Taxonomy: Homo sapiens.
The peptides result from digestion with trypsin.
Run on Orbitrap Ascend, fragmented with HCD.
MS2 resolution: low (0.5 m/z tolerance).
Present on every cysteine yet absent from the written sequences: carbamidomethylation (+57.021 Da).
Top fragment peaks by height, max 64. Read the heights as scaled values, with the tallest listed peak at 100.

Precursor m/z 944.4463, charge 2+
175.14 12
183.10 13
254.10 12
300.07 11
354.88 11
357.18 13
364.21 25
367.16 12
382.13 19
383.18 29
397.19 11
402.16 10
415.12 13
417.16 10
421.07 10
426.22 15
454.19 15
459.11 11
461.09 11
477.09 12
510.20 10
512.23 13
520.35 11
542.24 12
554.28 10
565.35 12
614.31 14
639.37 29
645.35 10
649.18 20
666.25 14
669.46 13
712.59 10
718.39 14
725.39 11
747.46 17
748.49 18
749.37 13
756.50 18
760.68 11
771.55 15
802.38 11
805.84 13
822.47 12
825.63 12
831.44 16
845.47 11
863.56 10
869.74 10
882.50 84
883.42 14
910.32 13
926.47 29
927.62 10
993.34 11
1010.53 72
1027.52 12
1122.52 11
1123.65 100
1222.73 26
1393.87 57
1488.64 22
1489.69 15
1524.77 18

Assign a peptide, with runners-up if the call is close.
#1 EAYMGNVLQGGEGQAPTR(+10) (confidence 99%)

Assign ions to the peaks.
1123.65: y11
882.50: y9
1010.53: y10
1393.87: y14
383.18: y3
639.37: y6
1222.73: y12
364.21: b3
1488.64: b15-NH3
649.18: b6-NH3
1524.77: y15
454.19: y4
1489.69: b15-NH3 13C
883.42: y9 13C
666.25: b6
183.10: b2-H2O
565.35: y5-NH3

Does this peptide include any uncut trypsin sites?
Zero.